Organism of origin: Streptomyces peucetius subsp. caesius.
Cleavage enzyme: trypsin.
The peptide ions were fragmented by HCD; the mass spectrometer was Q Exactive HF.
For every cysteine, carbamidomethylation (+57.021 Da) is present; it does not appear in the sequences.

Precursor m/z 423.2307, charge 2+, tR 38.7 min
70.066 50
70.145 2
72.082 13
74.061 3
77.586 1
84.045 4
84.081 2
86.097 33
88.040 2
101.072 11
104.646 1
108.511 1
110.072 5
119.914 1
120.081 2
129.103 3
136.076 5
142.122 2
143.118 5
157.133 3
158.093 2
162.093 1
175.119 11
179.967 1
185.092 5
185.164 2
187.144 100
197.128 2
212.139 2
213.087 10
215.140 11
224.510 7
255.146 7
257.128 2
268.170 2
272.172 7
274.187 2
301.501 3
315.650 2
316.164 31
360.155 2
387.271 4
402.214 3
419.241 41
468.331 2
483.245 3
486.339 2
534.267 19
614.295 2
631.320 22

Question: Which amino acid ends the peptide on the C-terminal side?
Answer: R (arginine).

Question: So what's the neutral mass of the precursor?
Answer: From (m/z − 1.00728) × 2 we get 844.447 Da.

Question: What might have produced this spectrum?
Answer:
* TLPDFPR, high

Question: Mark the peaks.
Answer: 70.066: immonium P, 74.061: a1, 86.097: immonium L/I, 88.040: immonium D, 120.081: immonium F, 158.093: y1-17, 175.119: y1, 185.092: PD-28 internal, 187.144: a2, 197.128: b2-18, 213.087: PD internal, 215.140: b2, 255.146: y2-17, 272.172: y2, 316.164: y5^2+, 360.155: PDF internal, 402.214: y3-17, 419.241: y3, 534.267: y4, 614.295: y5-17, 631.320: y5

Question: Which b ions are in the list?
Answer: b2.

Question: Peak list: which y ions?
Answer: y1, y2, y3, y4 and y5.